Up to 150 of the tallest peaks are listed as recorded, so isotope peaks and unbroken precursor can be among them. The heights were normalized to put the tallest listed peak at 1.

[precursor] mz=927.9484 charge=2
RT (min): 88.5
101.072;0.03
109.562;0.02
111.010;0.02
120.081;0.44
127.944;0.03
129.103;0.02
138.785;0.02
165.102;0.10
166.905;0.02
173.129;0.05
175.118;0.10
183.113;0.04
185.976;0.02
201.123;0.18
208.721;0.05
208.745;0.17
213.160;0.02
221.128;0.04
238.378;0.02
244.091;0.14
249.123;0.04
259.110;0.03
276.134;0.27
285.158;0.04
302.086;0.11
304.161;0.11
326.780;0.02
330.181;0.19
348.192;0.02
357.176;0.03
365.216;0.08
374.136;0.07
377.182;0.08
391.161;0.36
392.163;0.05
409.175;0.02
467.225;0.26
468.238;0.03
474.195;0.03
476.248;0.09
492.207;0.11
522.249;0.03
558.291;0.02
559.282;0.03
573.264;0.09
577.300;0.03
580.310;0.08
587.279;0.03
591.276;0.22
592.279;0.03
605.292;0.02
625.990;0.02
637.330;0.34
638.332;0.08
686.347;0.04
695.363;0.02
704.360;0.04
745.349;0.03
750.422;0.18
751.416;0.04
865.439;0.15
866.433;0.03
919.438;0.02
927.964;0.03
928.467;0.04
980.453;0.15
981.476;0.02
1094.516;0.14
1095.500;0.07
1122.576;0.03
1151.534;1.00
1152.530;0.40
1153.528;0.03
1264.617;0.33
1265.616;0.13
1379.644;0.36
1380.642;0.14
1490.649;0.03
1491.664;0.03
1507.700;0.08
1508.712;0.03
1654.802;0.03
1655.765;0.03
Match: VTFQDIGNDDIGLYER (99%)
Mods: none; Calculated monoisotopic mass: 1853.8796 Da; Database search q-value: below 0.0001; Precursor neutral mass: 1853.882 Da
Interpreted peaks:
m/z 101.072: imm(Q)
m/z 120.081: imm(F)
m/z 173.129: a2+
m/z 175.118: y1+
m/z 183.113: b2-H2O+
m/z 201.123: b2+
m/z 221.128: int(TF-CO)
m/z 244.091: int(QD)
m/z 249.123: int(TF)
m/z 276.134: int(FQ)
m/z 285.158: int(IGN)
m/z 304.161: y2+
m/z 330.181: b3-H2O+
m/z 348.192: b3+
m/z 357.176: int(QDI)
m/z 377.182: int(TFQ)
m/z 391.161: int(FQD)
m/z 392.163: int(FQD) isotope
m/z 467.225: y3+
m/z 476.248: b4+
m/z 492.207: int(TFQD)
m/z 573.264: b5-H2O+
m/z 580.310: y4+
m/z 591.276: b5+
m/z 592.279: b5+ isotope
m/z 637.330: y5+
m/z 638.332: y5+ isotope
m/z 686.347: b6-H2O+
m/z 704.360: b6+
m/z 745.349: y13-H2O++
m/z 750.422: y6+
m/z 865.439: y7+
m/z 919.438: precursor-NH3++
m/z 1094.516: y9+
m/z 1151.534: y10+
m/z 1152.530: y10+ isotope
m/z 1153.528: y10+ 2nd isotope
m/z 1264.617: y11+
m/z 1265.616: y11+ isotope
m/z 1379.644: y12+
m/z 1380.642: y12+ isotope
m/z 1507.700: y13+
m/z 1508.712: y13+ isotope

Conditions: The sample: organism: Liquorilactobacillus hordei; strain: TMW 1.1822; material: whole culture cells; treatment: none (single culture); time: 10 hour; medium: water kefir medium. enzyme=trypsin. Spectra from Q Exactive HF, fragmentation method HCD.